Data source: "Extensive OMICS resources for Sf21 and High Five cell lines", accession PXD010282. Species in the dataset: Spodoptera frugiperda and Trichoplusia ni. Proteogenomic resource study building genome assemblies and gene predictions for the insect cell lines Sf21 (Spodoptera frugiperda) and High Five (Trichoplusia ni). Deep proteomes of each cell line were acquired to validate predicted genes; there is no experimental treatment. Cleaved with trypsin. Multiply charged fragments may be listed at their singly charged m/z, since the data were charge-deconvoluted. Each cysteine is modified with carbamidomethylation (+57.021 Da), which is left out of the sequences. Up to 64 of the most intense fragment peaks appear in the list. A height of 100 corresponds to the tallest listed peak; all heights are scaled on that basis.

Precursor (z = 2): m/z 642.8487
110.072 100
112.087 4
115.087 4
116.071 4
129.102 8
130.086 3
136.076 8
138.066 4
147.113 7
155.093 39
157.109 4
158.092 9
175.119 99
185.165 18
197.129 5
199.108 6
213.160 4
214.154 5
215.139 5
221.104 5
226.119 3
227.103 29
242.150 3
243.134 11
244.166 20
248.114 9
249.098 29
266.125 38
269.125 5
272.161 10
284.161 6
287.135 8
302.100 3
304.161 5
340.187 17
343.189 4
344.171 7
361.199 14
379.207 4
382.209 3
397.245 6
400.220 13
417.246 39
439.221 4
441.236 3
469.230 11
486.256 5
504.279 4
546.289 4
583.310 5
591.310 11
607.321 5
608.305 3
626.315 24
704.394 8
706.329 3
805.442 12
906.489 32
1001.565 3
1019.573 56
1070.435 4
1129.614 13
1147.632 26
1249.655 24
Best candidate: HQLTTLSSLER (prob. 99%)
Monoisotopic mass: 1283.6834 Da | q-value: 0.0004 | Residues the ladder does not order: none
Peak labels:
110.072 H immonium
112.087 R-NH3 immonium
157.109 y1-H2O
158.092 y1-NH3
175.119 y1
197.129 LT-H2O internal
214.154 QL-CO internal
215.139 LT internal
242.150 QL internal
243.134 LE internal
248.114 b2-H2O
249.098 b2-NH3
266.125 b2
287.135 y2-NH3
304.161 y2
361.199 b3-H2O
379.207 b3
382.209 b7-H2O^2
400.220 y3-NH3
417.246 y3
504.279 y4
591.310 y5
704.394 y6
805.442 y7
906.489 y8
1001.565 y9-H2O
1019.573 y9
1129.614 y10-H2O
1147.632 y10